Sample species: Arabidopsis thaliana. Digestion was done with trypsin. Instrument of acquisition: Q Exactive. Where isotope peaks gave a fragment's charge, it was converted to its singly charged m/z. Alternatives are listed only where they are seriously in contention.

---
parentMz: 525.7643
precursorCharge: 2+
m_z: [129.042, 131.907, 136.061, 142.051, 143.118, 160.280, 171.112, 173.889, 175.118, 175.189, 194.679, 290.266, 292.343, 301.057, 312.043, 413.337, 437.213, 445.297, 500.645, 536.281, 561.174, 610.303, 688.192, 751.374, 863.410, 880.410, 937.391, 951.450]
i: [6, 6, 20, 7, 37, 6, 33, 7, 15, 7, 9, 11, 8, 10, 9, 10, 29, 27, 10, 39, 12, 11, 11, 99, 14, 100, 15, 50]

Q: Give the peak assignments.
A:
880.410,y_7
751.374,y_6
951.450,y_8
536.281,y_4
143.118,a_2
171.112,b_2
437.213,y_3
175.118,y_1

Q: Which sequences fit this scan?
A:
  VAESQVFDR: 0.99